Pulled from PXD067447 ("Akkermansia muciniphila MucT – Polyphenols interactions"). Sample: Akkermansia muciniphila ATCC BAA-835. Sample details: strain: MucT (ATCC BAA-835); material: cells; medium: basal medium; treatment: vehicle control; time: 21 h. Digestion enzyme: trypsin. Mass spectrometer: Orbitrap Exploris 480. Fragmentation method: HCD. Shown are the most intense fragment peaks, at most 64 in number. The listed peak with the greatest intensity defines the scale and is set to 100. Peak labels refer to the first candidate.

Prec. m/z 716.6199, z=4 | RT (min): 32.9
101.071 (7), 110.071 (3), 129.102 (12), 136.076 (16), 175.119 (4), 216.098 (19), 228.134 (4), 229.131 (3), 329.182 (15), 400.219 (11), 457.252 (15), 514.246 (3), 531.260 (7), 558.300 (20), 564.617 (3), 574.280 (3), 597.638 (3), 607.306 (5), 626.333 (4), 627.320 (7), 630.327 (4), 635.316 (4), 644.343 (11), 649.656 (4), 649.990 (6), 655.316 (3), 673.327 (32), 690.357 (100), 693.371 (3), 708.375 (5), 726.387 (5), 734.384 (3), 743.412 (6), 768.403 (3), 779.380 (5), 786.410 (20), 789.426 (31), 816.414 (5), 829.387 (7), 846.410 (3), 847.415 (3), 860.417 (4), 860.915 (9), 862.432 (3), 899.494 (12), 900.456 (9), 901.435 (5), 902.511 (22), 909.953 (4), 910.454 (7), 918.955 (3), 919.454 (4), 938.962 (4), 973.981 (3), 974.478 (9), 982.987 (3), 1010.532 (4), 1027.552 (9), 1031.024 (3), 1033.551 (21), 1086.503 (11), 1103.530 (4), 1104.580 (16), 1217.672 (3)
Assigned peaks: 175.119 = y1 +R | 457.252 = y4 +PAN | 229.131 = y4++ | 558.300 = y5 +T | 673.327 = y6 +D | 786.410 = y7 +L | 899.494 = y8 +L | 1027.552 = y9 +Q | 846.410 = b7 | 1103.530 = b9 +AW | 918.955 = b16++ | 982.987 = b17++ +Q | 655.316 = y6-H2O | 768.403 = y7-H2O | 1010.532 = y9-NH3 | 829.387 = b7-NH3 | 1086.503 = b9-NH3 | 607.306 = b10-H2O++ | 779.380 = b14-NH3++ | 860.417 = b15-H2O++ | 860.915 = b15-NH3++ | 909.953 = b16-H2O++ | 973.981 = b17-H2O++ | 974.478 = b17-NH3++ | 101.071 = a1 | 136.076 = Imm-Y | 910.454 = b16-H2O++ iso1 | 919.454 = b16++ iso1
Best hit: QPSDRYVAWKAGSQYVQLLDTPANR
Assignment confidence: 90%
Other contenders: n/a
Modifications: none
Protein match: Tetratricopeptide TPR_2 repeat protein (Amuc_0544, B2UP12)
Location: 1005-1029
Protein's organism: Akkermansia muciniphila
Probably co-isolated: TNLAMLVPPASYR [z=2] - 216.098 = b2 | 329.182 = b3 | 400.219 = b4 | 531.260 = b5 | 644.343 = b6 | 690.357 = y6 | 743.412 = b7 | 789.426 = y7 | 902.511 = y8 | 1033.551 = y9 | 1104.580 = y10 | 1217.672 = y11